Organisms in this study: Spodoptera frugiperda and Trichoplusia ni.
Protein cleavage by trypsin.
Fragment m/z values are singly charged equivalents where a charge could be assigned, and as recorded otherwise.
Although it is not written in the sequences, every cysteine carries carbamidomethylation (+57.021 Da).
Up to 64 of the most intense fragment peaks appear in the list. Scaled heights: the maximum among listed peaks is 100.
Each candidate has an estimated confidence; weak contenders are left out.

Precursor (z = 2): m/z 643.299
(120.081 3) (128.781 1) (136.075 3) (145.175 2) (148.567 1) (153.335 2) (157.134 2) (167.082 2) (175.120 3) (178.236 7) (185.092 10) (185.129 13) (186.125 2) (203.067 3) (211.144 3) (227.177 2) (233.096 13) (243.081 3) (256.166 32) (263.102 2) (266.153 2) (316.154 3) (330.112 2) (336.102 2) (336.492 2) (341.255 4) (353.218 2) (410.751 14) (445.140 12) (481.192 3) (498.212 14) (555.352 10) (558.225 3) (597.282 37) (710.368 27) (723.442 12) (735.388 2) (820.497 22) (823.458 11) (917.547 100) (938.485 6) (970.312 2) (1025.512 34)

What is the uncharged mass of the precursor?
M = (m/z − 1.00728) × 2 = 1284.583 Da.

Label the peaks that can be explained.
136.075: immonium Y, 175.120: y1, 233.096: a2, 243.081: b2-H2O, 316.154: int(SDL), 330.112: b3-H2O, 445.140: b4-H2O, 481.192: y3-NH3, 498.212: y3, 558.225: b5-H2O, 597.282: y4, 710.368: y5, 823.458: y6, 938.485: y7, 1025.512: y8

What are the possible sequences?
1. EMSDLIVYCR (0.99)

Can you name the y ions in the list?
y1, y3, y4, y5, y6, y7 and y8.

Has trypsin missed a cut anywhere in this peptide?
None were missed.

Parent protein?
1-phosphatidylinositol 4,5-bisphosphate phosphodiesterase gamma (LOC118277373, A0A9R0DG53, Spodoptera frugiperda), residues 963 to 972; number of other genes with the same peptide: 1.